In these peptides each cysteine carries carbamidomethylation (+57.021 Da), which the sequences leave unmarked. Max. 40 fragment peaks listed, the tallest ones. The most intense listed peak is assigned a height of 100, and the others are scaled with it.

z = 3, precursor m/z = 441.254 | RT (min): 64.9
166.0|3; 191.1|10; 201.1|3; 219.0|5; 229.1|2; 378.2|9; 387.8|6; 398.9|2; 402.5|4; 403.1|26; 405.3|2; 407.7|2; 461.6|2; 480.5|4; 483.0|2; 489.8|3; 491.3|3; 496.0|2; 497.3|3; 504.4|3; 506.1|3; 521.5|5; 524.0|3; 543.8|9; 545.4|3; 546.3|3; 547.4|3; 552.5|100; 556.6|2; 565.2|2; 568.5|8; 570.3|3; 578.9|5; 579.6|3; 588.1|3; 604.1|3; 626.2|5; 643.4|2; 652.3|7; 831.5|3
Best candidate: AFGSKILNIGSKS (confident)
Modifications: none | Share of listed intensity explained: 48% | Cleavages seen: 3 of 12 | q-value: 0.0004 | Protein: Putative inorganic phosphate transporter C8E4.01c (SPBC8E4.01c, O42885) | Residues: 2-14 | Taxon: Schizosaccharomyces pombe
Marked peaks: 191.1 a2 | 201.1 b2-H2O | 219.0 b2 | 378.2 y4 | 524.0 y10++ | 552.5 y11++

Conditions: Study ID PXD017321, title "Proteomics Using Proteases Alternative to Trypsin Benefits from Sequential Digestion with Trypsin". Species of origin: Schizosaccharomyces pombe OY26. Experimental condition: strain: oy26; material: whole cell lysate; extract: in-gel digest with AspN. The enzyme used for digestion was Asp-N. Instrument and fragmentation method: LTQ Orbitrap Elite, CID. Fragment masses are of low resolution, good to about 0.5 m/z.